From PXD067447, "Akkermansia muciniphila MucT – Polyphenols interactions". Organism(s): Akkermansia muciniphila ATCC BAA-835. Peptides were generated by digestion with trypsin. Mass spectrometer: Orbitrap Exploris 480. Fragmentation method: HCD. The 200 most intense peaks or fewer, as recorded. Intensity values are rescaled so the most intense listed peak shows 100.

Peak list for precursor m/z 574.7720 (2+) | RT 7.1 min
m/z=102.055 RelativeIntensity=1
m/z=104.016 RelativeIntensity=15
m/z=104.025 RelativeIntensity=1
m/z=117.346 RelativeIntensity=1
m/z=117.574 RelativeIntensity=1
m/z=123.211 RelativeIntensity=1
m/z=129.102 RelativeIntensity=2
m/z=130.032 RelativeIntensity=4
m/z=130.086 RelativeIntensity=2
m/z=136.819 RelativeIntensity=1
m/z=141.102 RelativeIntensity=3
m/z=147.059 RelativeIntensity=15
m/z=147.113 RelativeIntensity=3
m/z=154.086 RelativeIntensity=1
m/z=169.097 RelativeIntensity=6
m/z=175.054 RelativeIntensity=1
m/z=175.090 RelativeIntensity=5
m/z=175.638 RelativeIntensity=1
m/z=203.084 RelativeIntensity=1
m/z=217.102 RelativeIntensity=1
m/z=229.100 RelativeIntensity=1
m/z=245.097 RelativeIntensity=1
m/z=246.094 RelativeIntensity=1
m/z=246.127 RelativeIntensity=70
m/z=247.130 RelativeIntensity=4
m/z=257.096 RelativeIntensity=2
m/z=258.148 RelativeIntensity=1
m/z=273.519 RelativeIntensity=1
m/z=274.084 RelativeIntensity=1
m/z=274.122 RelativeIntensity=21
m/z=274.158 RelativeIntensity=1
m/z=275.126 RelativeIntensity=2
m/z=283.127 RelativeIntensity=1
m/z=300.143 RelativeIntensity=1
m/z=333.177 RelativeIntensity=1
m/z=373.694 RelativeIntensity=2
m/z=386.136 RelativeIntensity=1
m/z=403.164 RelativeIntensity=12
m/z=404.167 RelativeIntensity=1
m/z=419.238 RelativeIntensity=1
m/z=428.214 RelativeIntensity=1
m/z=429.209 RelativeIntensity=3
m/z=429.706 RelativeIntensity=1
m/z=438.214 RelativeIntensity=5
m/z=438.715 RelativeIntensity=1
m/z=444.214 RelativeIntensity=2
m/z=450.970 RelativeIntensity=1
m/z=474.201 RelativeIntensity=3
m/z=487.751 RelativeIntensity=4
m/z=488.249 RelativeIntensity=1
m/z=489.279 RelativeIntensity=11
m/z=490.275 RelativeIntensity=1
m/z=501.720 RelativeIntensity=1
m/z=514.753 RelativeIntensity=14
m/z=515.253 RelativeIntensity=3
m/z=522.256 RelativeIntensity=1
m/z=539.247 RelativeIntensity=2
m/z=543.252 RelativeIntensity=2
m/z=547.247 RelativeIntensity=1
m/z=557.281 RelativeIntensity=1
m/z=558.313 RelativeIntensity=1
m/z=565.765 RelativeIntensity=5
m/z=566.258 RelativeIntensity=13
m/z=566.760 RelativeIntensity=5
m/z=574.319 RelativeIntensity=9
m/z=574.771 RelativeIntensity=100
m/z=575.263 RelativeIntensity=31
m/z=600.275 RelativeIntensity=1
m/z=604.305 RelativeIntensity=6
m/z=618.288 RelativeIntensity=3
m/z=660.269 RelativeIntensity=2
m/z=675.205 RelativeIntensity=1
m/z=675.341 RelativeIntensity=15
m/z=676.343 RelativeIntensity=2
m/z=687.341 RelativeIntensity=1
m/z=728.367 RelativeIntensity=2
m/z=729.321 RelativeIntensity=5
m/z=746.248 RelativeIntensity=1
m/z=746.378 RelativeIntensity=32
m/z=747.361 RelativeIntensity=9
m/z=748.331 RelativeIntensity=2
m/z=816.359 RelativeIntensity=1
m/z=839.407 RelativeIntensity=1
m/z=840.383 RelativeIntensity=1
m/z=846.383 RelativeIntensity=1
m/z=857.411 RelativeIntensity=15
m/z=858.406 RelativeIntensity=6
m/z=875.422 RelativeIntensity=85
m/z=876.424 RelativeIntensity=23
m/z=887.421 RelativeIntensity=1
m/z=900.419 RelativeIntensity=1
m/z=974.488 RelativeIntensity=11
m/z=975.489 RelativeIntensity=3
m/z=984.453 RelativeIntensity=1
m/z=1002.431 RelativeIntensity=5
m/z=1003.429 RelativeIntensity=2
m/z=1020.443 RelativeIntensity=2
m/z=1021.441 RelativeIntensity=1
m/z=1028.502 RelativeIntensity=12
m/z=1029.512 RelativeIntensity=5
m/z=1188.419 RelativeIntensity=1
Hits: {"C(pam)VEAADRGEK": 0.90}
Mods: propionamide on C1 | Elemental formula: C45H77N15O18S | Calculated monoisotopic mass: 1147.5292 Da | Mass error: +0.2 ppm | Cleavages seen: 8 of 9 | Protein: Pyruvate, phosphate dikinase (Amuc_1974, B2UNS1) | Organism: Akkermansia muciniphila | Neutral mass: 1147.529 Da
Marked peaks:
| m/z | ion |
|---|---|
| 147.113 | y1 |
| 333.177 | y3 |
| 489.279 | y4 |
| 604.305 | y5 |
| 675.341 | y6 |
| 746.378 | y7 |
| 373.694 | y7^2 |
| 875.422 | y8 |
| 438.214 | y8^2 |
| 974.488 | y9 |
| 487.751 | y9^2 |
| 274.122 | b2 |
| 403.164 | b3 |
| 474.201 | b4 |
| 660.269 | b6 |
| 816.359 | b7 |
| 1002.431 | b9 |
| 501.720 | b9^2 |
| 129.102 | y1-H2O |
| 130.086 | y1-NH3 |
| 258.148 | y2-H2O |
| 728.367 | y7-H2O |
| 857.411 | y8-H2O |
| 429.209 | y8-H2O^2 |
| 147.059 | a1 |
| 246.127 | a2 |
| 565.765 | parent-H2O^2 |
| 566.258 | parent-NH3^2 |
| 574.771 | parent^2 |
| 102.055 | immonium E |
| 247.130 | a2 isotope |
| 275.126 | b2 isotope |
| 404.167 | b3 isotope |
| 438.715 | y8^2 isotope |
| 488.249 | y9^2 isotope |
| 566.760 | parent-NH3^2 isotope |
| 676.343 | y6 isotope |
| 876.424 | y8 isotope |
| 975.489 | y9 isotope |
| 1003.429 | b9 isotope |